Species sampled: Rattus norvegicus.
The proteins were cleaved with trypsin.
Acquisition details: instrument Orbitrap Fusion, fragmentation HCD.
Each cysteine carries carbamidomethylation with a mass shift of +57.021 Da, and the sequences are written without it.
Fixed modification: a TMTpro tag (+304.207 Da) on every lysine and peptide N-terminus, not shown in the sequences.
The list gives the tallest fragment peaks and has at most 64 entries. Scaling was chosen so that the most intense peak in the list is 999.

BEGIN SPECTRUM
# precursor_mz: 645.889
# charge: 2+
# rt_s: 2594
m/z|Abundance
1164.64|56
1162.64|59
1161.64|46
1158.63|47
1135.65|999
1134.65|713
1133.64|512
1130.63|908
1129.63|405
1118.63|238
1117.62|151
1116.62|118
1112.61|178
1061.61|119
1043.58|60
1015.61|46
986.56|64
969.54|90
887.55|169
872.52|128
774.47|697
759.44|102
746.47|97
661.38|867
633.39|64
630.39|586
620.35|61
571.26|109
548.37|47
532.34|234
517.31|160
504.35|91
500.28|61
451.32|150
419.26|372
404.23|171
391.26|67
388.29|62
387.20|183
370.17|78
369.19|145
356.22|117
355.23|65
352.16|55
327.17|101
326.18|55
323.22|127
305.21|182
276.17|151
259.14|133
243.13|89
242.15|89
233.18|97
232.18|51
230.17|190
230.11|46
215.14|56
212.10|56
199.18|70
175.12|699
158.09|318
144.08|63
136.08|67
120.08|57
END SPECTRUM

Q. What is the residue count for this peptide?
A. The peptide is 8 residues long.

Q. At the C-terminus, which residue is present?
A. The residue is arginine (R).

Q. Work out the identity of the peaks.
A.
b3 661.38
y1 175.12
b4 774.47
y5 630.39
b1 419.26
y1-17 158.09
b2 532.34
y3-17 387.20
whole tag 305.21
y3 404.23
b5 887.55
y4 517.31
y2 276.17
y2-17 259.14
y7 872.52
int LEL 356.22
y6 759.44
a4 746.47
a2 504.35
int LE 243.13
int IQ 242.15
a1 391.26
int LIQ 355.23
a3 633.39
y4-17 500.28
int QT-18 212.10
int LE-28 215.14
b6 1015.61
int QT 230.11

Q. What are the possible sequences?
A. NLELIQTR
ID confidence: 99%

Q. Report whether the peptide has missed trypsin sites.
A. Missed cleavages: none.